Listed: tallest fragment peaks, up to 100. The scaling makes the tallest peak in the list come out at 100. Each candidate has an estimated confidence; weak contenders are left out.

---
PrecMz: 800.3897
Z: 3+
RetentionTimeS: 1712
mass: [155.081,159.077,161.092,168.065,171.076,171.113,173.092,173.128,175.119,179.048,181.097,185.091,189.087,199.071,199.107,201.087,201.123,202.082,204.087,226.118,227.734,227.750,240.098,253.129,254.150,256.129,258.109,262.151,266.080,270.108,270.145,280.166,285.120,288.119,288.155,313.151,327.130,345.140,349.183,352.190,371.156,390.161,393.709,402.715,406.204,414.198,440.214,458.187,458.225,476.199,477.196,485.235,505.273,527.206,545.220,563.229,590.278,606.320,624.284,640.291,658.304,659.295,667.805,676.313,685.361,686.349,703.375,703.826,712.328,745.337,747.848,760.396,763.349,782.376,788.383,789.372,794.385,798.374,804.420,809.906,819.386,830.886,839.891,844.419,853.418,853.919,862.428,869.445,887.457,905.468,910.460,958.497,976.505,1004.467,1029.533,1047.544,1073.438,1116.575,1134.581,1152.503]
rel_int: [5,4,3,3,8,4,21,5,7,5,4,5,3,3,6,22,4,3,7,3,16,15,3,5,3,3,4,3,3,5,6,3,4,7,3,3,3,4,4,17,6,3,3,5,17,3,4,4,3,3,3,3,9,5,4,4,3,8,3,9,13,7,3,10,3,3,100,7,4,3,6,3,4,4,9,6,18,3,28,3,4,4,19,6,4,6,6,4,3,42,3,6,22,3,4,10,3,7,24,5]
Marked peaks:
* 703.375 = y7
* 905.468 = y9
* 804.420 = y8
* 1134.581 = y12
* 976.505 = y10
* 201.087 = b2
* 173.092 = a2
* 794.385 = precursor-H2O(3+)
* 352.190 = y7(2+)
* 406.204 = y4
* 658.304 = b7-H2O
* 1047.544 = y11
* 676.313 = b7
* 505.273 = y5
* 171.076 = int. ST-H2O
* 606.320 = y6
* 288.119 = b3
* 175.119 = y1
* 1116.575 = y12-H2O
* 371.156 = b4-H2O
* 862.428 = y18(2+)
* 853.919 = y18-NH3(2+)
* 270.145 = int. SSI-H2O
* 958.497 = y10-H2O
* 199.107 = int. TP
* 1152.503 = b12
* 270.108 = b3-H2O
* 402.715 = y8(2+)
* 173.128 = int. SI-CO
* 171.113 = int. TP-CO
* 853.418 = y18-H2O(2+)
* 458.187 = b5-H2O
* 763.349 = b8
* 201.123 = int. SI
* 563.229 = b6
* 545.220 = b6-H2O
* 159.077 = int. SA
* 349.183 = y3
* 181.097 = int. TP-H2O
* 1029.533 = y11-H2O
* 476.199 = b5
* 161.092 = int. ST-CO
* 685.361 = y7-H2O
* 686.349 = y7-NH3
* 393.709 = y8-H2O(2+)
* 745.337 = b8-H2O
* 910.460 = y19-NH3(2+)
* 202.082 = int. NS
* 390.161 = int. SSTN
* 262.151 = y2
* 189.087 = int. ST
* 809.906 = y17-H2O(2+)
* 288.155 = int. SSI
* 887.457 = y9-H2O
Proposed peptide: AESTSSISSTNSLSAATTPTVGSSR
Probability correct: 99%
Mods: none | Error: +0.5 ppm | Backbone bonds with an ion: 19 of 24 | Observed mass: 2398.147 Da | Stretches of unproven order: A1-E2, T4-S5, S9-S12

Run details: Cleavage enzyme: trypsin. Spectra were acquired by HCD fragmentation.